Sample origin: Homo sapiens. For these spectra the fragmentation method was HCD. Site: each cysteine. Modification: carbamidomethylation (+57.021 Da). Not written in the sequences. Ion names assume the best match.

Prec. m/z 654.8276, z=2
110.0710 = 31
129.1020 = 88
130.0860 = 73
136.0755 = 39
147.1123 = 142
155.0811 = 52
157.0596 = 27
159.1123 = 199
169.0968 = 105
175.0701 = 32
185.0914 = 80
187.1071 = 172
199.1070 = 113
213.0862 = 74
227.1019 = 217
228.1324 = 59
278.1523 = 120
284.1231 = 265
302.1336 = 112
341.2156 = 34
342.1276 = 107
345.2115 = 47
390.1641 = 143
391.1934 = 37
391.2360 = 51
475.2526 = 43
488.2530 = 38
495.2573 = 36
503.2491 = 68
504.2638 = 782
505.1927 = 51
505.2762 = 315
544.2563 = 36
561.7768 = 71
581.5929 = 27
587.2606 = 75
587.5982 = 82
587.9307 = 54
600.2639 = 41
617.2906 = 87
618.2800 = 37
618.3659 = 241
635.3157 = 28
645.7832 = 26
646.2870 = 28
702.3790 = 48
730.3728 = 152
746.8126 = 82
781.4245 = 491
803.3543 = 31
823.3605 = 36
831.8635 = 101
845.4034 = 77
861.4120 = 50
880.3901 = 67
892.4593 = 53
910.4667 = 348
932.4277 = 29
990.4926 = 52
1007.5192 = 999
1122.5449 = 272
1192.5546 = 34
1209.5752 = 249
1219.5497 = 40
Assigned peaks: 147.1123 is y1, 278.1523 is y2, 391.2360 is y3, 505.2762 is y4, 618.3659 is y5, 781.4245 is y6, 910.4667 is y7, 1007.5192 is y8, 504.2638 is y8++, 1122.5449 is y9, 561.7768 is y9++, 1209.5752 is y10, 187.1071 is b2, 302.1336 is b3, 129.1020 is y1-H2O, 130.0860 is y1-NH3, 488.2530 is y4-NH3, 892.4593 is y7-H2O, 990.4926 is y8-NH3, 495.2573 is y8-H2O++, 1192.5546 is y10-NH3, 169.0968 is b2-H2O, 284.1231 is b3-H2O, 159.1123 is a2, 185.0914 is int. DP-CO, 199.1070 is int. PE-CO, 213.0862 is int. DP, 227.1019 is int. PE, 228.1324 is int. IN, 341.2156 is int. INL, 342.1276 is int. DPE, 390.1641 is int. PEY, 391.1934 is int. YIN, 503.2491 is int. PEYI, 505.1927 is int. DPEY, 617.2906 is int. PEYIN, 730.3728 is int. PEYINL, 136.0755 is immonium Y
Rank 1: VSDPEYINLMK - 99%
Elemental formula: C58H93N13O19S; Precursor mass error: -1.9 ppm; Cleavages seen: 10 of 10; Species: Homo sapiens; Measured neutral mass: 1307.641 Da; Stretches of unproven order: none